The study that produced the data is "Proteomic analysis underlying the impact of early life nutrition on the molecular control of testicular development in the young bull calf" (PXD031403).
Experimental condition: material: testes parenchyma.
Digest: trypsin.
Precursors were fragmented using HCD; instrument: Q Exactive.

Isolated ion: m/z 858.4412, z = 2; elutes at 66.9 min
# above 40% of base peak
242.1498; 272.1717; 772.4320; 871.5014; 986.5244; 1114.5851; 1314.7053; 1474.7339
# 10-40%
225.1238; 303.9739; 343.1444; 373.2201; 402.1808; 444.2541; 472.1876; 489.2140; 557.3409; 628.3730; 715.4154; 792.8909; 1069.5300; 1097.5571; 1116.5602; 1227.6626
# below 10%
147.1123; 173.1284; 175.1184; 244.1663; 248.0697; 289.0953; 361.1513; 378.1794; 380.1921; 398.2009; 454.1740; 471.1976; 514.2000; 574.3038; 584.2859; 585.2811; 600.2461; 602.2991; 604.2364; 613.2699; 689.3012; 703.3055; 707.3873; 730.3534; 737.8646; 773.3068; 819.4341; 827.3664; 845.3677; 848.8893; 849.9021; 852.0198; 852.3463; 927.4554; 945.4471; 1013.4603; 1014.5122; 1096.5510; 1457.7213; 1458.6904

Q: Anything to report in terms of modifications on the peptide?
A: Reportable modification: yes; carbamidomethylation on C3.

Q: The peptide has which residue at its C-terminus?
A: Arginine, written R.

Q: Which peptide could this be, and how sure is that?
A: IQC(+57.02)SLQDVGSALATPR, probability 99%

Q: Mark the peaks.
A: 175.1184 [y1]; 225.1238 [b2-NH3]; 242.1498 [b2]; 248.0697 [internal-C(+57.02)S]; 272.1717 [y2]; 289.0953 [internal-QC(+57.02)]; 343.1444 [internal-C(+57.02)SL-H2O]; 361.1513 [internal-C(+57.02)SL]; 373.2201 [y3]; 402.1808 [b3]; 444.2541 [y4]; 471.1976 [b4-H2O]; 472.1876 [b4-NH3]; 489.2140 [b4]; 557.3409 [y5]; 574.3038 [a5]; 584.2859 [b5-H2O]; 602.2991 [b5]; 628.3730 [y6]; 715.4154 [y7]; 730.3534 [b6]; 737.8646 [y14(2+)]; 772.4320 [y8]; 792.8909 [y15-H2O(2+)]; 827.3664 [b7-H2O]; 871.5014 [y9]; 986.5244 [y10]; 1097.5571 [y11-NH3]; 1114.5851 [y11]; 1227.6626 [y12]; 1314.7053 [y13]; 1457.7213 [y14-NH3]; 1474.7339 [y14]

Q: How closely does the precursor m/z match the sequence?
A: Calculation gives m/z 858.4409, hence an error of +0.4 ppm.